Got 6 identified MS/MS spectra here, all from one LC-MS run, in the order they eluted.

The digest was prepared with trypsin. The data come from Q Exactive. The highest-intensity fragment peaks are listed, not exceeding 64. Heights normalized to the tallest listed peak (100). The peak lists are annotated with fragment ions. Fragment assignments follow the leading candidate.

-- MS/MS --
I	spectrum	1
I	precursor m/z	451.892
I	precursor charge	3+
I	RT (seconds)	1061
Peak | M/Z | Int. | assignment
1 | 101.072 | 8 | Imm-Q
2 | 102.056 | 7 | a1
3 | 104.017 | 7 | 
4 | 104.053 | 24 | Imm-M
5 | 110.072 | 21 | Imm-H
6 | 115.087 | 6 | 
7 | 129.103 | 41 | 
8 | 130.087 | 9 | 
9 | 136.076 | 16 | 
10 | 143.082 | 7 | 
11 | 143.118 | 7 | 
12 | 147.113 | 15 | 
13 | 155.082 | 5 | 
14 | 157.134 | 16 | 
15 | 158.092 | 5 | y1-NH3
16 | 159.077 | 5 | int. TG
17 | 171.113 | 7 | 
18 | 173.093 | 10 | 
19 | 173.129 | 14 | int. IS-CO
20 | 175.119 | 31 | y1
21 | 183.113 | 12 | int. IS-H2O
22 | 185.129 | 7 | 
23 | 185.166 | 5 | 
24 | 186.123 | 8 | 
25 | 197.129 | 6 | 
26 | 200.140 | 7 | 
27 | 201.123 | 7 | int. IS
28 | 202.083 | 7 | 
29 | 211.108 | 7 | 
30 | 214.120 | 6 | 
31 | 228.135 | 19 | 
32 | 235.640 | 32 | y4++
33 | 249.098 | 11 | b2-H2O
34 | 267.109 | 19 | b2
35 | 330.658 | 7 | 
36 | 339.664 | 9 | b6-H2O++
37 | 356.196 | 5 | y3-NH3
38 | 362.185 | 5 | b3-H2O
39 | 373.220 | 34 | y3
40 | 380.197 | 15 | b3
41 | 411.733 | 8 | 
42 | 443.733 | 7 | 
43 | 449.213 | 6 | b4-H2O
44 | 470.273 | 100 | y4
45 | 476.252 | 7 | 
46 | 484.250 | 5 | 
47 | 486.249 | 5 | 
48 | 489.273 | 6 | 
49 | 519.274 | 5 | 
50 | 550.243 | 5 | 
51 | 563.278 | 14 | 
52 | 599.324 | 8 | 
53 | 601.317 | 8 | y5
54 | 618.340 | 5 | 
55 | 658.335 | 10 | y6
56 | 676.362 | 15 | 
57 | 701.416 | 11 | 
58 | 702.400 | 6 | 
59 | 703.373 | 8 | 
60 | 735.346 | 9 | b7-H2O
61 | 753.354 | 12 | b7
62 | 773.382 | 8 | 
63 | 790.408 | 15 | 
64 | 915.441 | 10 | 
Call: EHISQTGMPPTR
Confidence: very strong
Modified residues: none | Monoisotopic mass: 1352.6507 Da

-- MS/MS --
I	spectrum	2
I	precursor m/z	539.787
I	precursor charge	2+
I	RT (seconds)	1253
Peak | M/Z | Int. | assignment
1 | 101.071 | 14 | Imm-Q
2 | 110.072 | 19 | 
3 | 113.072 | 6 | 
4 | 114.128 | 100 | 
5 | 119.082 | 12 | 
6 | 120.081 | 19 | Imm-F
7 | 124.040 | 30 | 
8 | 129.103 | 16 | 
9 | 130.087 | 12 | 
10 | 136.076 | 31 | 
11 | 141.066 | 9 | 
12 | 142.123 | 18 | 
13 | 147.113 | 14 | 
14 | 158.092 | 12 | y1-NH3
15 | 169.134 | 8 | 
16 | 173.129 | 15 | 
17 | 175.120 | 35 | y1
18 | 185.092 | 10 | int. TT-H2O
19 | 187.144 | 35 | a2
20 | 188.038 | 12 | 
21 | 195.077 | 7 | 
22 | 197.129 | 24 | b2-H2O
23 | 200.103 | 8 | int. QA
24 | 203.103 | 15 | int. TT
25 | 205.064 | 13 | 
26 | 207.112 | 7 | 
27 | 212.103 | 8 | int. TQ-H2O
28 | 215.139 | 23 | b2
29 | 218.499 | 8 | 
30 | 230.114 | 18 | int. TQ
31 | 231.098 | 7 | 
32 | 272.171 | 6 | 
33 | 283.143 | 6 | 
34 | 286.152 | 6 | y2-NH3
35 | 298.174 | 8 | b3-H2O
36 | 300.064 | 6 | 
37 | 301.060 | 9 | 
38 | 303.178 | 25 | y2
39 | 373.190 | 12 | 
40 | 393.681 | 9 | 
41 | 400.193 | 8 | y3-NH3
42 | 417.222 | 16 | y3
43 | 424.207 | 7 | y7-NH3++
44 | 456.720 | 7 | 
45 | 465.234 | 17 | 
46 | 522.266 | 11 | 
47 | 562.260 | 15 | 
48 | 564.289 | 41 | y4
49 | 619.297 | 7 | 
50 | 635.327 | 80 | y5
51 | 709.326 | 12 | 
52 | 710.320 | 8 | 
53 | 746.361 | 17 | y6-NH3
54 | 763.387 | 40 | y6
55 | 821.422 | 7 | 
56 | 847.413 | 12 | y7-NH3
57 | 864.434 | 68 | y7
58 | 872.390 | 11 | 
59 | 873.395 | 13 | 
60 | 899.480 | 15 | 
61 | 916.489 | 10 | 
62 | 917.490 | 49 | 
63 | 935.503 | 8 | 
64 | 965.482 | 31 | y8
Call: ITTQAFNQR
Confidence: very strong
Modified residues: none | Monoisotopic mass: 1077.5567 Da

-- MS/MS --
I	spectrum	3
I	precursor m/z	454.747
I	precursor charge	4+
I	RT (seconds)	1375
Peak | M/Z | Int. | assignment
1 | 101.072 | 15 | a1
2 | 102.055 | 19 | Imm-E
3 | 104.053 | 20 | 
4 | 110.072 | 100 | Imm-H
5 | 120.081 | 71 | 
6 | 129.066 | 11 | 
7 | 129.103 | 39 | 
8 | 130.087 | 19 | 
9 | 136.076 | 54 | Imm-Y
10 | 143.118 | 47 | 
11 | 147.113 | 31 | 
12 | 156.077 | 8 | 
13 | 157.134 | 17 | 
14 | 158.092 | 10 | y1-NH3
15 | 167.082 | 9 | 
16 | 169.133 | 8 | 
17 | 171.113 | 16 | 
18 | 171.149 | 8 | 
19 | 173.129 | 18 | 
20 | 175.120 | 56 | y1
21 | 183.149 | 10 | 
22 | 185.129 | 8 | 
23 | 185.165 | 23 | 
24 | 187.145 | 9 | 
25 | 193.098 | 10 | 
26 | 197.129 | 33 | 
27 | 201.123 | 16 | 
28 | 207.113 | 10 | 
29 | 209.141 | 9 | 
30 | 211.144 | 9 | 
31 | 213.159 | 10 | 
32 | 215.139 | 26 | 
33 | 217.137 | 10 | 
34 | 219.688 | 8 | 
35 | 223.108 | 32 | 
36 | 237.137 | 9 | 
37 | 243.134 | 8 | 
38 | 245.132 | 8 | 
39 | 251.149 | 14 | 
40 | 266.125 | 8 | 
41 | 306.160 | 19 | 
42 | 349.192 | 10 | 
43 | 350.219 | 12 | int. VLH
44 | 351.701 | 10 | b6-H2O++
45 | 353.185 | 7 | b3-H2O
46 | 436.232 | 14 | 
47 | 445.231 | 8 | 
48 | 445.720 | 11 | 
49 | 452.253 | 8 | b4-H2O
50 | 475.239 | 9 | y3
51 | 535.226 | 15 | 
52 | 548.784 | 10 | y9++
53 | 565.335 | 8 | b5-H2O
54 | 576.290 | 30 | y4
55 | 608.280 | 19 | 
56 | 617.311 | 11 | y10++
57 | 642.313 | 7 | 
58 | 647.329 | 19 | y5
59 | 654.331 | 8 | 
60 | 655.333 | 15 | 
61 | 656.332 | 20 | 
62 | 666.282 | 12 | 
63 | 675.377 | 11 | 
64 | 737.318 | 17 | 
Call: QEIVLHVVNHATYHR
Confidence: strong
Modified residues: none | Monoisotopic mass: 1814.9540 Da

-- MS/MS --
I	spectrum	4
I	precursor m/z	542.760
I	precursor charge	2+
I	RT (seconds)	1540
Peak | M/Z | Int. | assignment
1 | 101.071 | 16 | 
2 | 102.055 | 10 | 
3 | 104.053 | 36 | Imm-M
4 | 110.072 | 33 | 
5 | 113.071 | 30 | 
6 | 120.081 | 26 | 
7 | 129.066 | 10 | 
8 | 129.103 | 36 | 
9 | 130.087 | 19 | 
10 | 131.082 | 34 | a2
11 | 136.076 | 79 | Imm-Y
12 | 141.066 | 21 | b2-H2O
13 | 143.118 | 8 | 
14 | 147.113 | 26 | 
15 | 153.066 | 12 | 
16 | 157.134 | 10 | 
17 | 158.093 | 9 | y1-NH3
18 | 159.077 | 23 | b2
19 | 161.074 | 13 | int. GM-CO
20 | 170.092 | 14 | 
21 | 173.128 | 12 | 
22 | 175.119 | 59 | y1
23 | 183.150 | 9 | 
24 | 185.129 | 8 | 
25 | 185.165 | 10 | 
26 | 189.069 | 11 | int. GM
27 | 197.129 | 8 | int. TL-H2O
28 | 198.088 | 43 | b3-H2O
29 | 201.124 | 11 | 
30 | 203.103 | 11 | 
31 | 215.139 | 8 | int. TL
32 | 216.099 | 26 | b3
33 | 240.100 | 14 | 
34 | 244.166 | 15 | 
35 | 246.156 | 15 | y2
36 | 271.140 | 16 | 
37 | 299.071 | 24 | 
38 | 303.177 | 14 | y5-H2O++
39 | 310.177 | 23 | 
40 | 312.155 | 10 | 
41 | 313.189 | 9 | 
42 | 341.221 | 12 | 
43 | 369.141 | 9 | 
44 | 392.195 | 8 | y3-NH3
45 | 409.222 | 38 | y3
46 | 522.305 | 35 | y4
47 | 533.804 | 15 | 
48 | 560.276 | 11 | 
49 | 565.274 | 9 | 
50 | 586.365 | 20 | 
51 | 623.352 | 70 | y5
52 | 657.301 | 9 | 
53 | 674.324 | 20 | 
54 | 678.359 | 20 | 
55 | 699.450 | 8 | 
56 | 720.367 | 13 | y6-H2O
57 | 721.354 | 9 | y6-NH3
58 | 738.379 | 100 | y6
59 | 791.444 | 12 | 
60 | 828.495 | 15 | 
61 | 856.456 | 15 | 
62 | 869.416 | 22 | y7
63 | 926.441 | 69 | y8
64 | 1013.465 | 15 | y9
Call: ASGMDTLYAR
Confidence: very strong
Modified residues: none | Monoisotopic mass: 1083.5019 Da

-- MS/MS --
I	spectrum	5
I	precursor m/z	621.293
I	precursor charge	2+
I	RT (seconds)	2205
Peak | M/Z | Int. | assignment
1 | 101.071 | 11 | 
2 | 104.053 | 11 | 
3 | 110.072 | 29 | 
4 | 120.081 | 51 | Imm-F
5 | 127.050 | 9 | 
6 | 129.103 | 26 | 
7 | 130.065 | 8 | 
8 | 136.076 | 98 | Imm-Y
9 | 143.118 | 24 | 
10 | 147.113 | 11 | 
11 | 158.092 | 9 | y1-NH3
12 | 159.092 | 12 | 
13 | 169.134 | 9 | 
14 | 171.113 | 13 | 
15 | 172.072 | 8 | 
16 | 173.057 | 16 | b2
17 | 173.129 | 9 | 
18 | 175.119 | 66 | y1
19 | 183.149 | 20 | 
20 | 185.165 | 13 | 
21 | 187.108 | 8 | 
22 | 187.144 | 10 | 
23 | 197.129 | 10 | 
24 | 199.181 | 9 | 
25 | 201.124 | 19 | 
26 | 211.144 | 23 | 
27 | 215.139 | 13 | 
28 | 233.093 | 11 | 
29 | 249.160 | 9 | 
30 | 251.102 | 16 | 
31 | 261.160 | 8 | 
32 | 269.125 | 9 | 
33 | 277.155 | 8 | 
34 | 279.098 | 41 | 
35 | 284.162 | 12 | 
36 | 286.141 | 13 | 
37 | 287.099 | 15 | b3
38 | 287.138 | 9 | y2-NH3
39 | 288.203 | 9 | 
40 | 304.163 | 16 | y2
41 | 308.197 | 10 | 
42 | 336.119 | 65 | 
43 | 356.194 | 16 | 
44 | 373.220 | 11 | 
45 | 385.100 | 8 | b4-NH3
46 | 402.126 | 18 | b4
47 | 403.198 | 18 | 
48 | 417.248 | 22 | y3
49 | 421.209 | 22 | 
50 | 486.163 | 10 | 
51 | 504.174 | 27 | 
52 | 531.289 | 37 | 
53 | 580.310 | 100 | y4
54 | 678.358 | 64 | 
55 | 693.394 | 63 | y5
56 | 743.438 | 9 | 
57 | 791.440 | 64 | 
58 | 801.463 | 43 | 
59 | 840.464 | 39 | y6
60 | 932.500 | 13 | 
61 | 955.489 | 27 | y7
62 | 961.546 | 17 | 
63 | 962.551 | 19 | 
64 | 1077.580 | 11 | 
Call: DGNDFIYIER
Confidence: very strong
Modified residues: none | Monoisotopic mass: 1240.5724 Da

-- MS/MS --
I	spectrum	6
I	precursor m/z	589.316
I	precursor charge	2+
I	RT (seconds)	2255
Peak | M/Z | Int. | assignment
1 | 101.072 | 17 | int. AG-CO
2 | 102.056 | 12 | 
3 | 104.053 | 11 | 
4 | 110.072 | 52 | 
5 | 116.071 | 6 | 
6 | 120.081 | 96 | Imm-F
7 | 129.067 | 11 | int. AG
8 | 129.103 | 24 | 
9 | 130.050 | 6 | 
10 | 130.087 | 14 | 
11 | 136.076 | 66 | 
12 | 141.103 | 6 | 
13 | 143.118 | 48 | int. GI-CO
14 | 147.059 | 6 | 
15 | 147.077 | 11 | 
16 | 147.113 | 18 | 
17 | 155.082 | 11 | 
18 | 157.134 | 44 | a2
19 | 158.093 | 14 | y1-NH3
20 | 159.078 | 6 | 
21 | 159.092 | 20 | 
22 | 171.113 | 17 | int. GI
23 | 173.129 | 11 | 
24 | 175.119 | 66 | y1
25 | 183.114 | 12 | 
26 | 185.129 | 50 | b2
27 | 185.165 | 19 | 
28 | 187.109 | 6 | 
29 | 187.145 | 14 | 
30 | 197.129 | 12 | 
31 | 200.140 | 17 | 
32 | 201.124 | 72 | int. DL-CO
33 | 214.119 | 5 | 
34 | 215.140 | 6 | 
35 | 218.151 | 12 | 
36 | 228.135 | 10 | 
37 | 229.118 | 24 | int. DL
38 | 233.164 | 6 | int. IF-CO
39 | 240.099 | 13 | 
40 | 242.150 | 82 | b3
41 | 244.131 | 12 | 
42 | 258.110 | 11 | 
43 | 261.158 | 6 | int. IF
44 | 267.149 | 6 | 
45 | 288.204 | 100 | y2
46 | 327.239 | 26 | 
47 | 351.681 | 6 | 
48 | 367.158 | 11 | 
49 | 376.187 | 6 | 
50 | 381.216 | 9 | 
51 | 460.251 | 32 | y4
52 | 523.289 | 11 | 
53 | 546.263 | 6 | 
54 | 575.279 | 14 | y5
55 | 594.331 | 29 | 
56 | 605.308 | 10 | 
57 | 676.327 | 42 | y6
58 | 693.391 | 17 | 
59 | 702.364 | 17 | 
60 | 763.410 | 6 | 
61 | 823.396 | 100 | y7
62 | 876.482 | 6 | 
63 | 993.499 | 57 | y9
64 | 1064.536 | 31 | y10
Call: IAGIFTDGDLR
Confidence: very strong
Modified residues: none | Monoisotopic mass: 1176.6139 Da